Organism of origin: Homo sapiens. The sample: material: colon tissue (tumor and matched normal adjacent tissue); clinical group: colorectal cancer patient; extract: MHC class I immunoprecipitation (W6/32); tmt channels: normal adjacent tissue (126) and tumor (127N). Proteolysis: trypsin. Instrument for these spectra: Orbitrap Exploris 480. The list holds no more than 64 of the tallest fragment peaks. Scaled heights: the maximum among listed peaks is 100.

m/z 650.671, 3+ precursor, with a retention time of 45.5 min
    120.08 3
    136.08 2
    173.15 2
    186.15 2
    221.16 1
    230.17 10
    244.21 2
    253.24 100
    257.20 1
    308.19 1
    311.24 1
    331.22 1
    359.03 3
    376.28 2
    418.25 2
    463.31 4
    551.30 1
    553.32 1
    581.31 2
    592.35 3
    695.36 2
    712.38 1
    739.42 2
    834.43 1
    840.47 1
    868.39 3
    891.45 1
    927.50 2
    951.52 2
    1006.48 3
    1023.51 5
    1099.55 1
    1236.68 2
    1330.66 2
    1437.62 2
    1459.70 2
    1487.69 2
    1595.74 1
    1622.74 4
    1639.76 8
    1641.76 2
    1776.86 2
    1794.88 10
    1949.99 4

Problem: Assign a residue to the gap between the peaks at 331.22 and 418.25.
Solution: With a residue mass of 87.03, serine (S) matches the gap of 87.03.

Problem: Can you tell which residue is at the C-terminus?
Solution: Lysine, symbol K.

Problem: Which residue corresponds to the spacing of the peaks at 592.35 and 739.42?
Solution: Subtraction gives 147.07, which matches the residue mass of phenylalanine (F) (147.07).

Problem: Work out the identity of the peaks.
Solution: {"376.28": "y1+", "463.31": "y2+", "592.35": "y3+", "739.42": "y4+", "840.47": "y5+", "927.50": "y6+", "1099.55": "y8+", "331.22": "b1+", "418.25": "b2+", "581.31": "b3+", "695.36": "b4+", "1023.51": "b7+", "1487.69": "b11+", "834.43": "b5-NH3+", "891.45": "b6-NH3+", "1006.48": "b7-NH3+", "553.32": "a3+", "1459.70": "a11+", "1949.99": "p+", "120.08": "Imm-F", "136.08": "Imm-Y", "230.17": "cleaved tag"}

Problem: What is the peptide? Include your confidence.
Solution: [+229.1629]-TSYNRGDSTFESK[+229.1629]
Match probability: 99%
Other possibilities: none

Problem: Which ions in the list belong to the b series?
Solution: b1, b2, b3, b4, b7 and b11.

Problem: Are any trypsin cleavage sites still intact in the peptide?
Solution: Missed after R5; count 1.

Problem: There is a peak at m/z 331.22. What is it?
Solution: It is b1+ at m/z 331.22: the first residue (T), charge 1+.